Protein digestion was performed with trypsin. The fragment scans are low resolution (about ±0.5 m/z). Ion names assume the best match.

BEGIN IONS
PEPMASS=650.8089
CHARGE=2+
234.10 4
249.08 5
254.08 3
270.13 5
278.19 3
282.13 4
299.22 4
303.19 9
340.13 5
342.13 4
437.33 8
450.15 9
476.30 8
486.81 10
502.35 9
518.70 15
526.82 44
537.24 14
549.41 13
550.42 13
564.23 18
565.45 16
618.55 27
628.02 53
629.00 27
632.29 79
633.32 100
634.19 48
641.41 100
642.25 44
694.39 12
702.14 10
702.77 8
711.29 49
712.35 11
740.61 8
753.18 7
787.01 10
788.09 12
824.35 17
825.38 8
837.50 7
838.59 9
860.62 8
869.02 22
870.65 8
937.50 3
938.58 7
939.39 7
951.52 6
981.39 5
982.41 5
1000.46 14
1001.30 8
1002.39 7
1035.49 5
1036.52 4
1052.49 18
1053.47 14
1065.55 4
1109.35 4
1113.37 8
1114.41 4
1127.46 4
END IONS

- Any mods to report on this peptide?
  Yes. Modification(s): oxidation on M6.

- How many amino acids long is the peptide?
  It has 10 residues.

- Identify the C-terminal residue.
  R, arginine.

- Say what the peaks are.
  y2 at 303.19; y3 at 450.15; y4 at 564.23; y5 at 711.29; y6 at 824.35; y7 at 938.58; y8 at 1052.49; y8^2 at 526.82; b2 at 249.08; y8-17 at 1035.49; b8-17 at 981.39; b9-17 at 1109.35; p-18^2 at 641.41; y5 M+1 at 712.35; y6 M+1 at 825.38; y8 M+1 at 1053.47

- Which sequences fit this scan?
  TFNNIM(ox)NFQR (0.99)

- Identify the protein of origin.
  Citron Rho-interacting kinase (CIT, O14578), residues 311 to 320.

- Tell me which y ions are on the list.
  y2, y3, y4, y5, y6, y7 and y8.

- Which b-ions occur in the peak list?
  b2.

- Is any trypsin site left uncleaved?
  None.